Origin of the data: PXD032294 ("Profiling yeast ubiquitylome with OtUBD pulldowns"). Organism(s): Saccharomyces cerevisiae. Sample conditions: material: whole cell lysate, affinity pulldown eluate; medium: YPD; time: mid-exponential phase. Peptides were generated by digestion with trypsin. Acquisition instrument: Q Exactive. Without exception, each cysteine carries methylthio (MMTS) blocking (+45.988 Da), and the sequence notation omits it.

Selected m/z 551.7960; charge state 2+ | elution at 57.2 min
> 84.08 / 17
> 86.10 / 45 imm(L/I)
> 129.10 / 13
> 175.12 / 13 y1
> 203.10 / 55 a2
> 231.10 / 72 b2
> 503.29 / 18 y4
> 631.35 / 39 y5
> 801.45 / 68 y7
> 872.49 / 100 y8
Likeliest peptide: TEAGLQSLQR
Assignment confidence: 0.99
Mods: none | Molecular formula: C45H79N15O17 | Monoisotopic mass: 1101.5778 Da | Explained intensity: 93% | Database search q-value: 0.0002 | Protein: Benzil reductase ((S)-benzoin forming) IRC24 (IRC24, P40580) | Organism: Saccharomyces cerevisiae | Observed mass: 1101.577 Da | Order taken from the database: T1-E2, G4-L5, S7-Q9